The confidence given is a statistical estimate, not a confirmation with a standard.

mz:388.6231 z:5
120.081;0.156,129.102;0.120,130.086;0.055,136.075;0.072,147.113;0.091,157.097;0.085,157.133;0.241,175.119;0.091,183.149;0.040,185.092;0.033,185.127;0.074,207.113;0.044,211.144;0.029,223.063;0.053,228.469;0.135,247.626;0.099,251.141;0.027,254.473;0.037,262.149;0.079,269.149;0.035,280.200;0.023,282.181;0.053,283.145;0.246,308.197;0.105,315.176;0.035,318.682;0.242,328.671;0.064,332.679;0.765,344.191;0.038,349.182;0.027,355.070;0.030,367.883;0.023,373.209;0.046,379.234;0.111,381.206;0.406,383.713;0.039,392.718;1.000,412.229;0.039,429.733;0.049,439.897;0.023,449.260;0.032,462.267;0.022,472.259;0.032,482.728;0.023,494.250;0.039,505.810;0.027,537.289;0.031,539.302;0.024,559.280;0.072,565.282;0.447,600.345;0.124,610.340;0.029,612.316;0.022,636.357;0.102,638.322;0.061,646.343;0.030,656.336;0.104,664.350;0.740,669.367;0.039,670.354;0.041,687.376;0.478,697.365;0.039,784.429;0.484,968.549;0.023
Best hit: RHEAAVPPLAIPSARPEK (firm, 99%)
Chemical formula: C86H143N27O24; Share of listed intensity explained: 82%; Backbone bonds with an ion: 12 of 17; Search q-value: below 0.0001; From protein: Zinc finger CCCH domain-containing protein 14 (ZC3H14, Q6PJT7); Protein positions: 109-126; Organism: Homo sapiens; Observed mass: 1938.079 Da
Labelled peaks: {"y1-H2O": 129.102, "y1-NH3": 130.086, "y1": 147.113, "internal PS-CO": 157.097, "internal LA-CO": 157.133, "internal PL-CO": 183.149, "internal PS": 185.092, "internal LA": 185.127, "internal PL": 211.144, "b4 2+": 247.626, "b7 3+": 254.473, "y7 3+": 262.149, "internal PLA": 282.181, "b5 2+": 283.145, "internal PPL": 308.197, "internal SAR": 315.176, "b6 2+": 332.679, "y6 2+": 344.191, "y3": 373.209, "internal PPLA": 379.234, "b7 2+": 381.206, "y7-H2O 2+": 383.713, "y7 2+": 392.718, "internal PSAR": 412.229, "b8 2+": 429.733, "y8 2+": 449.260, "b4": 494.250, "a5": 537.289, "b5": 565.282, "y5": 600.345, "a6": 636.357, "internal PSARPE": 638.322, "b6-H2O": 646.343, "b6": 664.350, "y6-H2O": 669.367, "y6-NH3": 670.354, "y6": 687.376, "y7": 784.429, "y9": 968.549}

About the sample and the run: organism=Homo sapiens. Experimental condition: strain: HEK-293T; material: nuclear extract; extract: mNeonGreen-Trap immunoprecipitation. Proteolysis: trypsin. Mass spectrometer: Orbitrap Exploris 480. Fragmentation method: HCD.